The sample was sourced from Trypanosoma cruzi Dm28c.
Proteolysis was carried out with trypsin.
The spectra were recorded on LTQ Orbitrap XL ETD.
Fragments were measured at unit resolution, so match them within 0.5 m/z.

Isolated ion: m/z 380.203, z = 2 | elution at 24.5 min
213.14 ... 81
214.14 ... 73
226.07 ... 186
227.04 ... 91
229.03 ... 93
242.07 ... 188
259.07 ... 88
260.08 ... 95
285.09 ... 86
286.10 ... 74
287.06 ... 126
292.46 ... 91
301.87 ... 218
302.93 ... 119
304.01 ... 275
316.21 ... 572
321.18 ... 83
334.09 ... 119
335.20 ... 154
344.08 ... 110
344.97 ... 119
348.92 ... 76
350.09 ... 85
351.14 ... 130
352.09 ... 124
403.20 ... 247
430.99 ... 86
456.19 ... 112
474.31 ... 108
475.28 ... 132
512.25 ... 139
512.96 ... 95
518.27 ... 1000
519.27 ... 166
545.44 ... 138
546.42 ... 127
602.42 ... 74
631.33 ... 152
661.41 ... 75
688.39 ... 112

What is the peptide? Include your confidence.
AGIDVER
Confidence: 0.99

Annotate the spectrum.
242.07: b3, 287.06: y2-NH3, 304.01: y2, 316.21: y5²⁺, 403.20: y3, 456.19: b5, 518.27: y4, 519.27: y4 iso1, 631.33: y5, 688.39: y6

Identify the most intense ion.
m/z: 518.27 | Ion: y4 | Description: the last 4 residues (DVER), charge 1+

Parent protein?
Putative 40S ribosomal protein S18 (C3747_73g46, A0A2V2VNS9), residues 49 to 55.

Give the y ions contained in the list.
y2, y3, y4, y5 and y6.